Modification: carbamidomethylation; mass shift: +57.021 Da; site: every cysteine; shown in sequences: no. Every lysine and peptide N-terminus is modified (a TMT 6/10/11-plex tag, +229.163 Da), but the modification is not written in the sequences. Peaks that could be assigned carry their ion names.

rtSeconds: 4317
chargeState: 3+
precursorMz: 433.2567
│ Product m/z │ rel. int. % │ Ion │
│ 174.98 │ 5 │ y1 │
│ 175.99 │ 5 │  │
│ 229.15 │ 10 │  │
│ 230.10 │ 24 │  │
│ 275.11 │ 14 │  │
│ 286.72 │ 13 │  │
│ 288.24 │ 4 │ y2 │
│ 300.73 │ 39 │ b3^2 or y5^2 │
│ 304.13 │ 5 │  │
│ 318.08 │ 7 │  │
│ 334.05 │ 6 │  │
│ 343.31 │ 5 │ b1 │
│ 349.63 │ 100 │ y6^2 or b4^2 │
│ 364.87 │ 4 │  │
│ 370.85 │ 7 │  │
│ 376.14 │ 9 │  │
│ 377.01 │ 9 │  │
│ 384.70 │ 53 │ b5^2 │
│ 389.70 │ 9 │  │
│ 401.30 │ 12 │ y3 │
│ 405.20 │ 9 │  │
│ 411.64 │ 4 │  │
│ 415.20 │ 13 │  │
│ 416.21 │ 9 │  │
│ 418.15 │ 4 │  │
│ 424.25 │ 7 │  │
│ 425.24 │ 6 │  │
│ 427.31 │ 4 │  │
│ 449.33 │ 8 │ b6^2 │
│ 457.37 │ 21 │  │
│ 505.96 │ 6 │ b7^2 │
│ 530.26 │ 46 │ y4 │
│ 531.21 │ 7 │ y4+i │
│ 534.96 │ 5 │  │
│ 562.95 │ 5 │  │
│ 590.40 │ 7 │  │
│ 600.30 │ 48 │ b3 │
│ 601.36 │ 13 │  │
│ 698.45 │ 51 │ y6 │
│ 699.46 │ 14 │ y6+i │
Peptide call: LPCPAELLR
Confidence: 0.99
Molecular formula: C55[13C]4H101N14[15N]O15S
Monoisotopic mass: 1296.7427 Da
Mass error: +4.3 ppm
Intensity explained: 64%
Bonds covered: 6 of 8
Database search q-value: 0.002
Protein match: Tryptophanase (tnaA, Q8XB34)
Species: Escherichia coli
Specificity: one end was not made by the enzyme

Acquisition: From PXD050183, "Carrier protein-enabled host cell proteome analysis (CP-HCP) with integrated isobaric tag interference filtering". Material from Escherichia coli was analysed. The study tests how a high-abundance recombinant protein (BSA) interferes with quantification of E. coli host cell proteins in TMT-multiplexed carrier-proteome experiments. It compares MS2 and MS3 (SPS with real-time search) acquisition methods and introduces an interference detection channel to flag co-isolation and co-fragmentation. Recorded for this sample: strain: DH5-alpha; material: cell lysate digest; medium: LB broth. Protease for the digest: trypsin. Peptides were fragmented with CID and the spectra were recorded on Orbitrap Fusion. Fragment m/z values are accurate only to about 0.5.